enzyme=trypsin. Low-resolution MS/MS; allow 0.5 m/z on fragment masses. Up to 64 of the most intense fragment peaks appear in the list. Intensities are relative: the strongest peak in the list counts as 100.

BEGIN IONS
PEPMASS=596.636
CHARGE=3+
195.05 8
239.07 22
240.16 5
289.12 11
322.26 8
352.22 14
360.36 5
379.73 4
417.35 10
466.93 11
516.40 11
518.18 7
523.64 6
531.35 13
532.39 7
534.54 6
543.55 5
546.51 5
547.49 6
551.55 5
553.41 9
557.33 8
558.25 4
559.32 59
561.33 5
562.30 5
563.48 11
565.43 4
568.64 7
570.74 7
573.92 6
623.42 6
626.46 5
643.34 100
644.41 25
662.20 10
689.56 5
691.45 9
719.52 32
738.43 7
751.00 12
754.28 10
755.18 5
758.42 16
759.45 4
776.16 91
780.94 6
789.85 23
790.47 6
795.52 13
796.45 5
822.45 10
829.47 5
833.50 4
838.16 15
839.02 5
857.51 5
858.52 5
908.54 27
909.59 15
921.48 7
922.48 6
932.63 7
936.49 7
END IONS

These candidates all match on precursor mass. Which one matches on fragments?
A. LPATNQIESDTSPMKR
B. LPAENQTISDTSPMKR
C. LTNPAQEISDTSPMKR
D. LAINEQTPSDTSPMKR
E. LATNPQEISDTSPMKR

The answer is LPAENQTISDTSPMKR, option B. Counting the matched b and y ions gives 9 for A, 11 for B, 8 for C, 6 for D and 8 for E.

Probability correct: 0.99
Assignments: 417.35 (y3-NH3+) | 531.35 (y4+) | 559.32 (y15+++ or y10-H2O++) | 689.56 (y12++) | 719.52 (y6+) | 754.28 (b7+ or y13++) | 789.85 (y14++) | 838.16 (y15++) | 921.48 (y8+)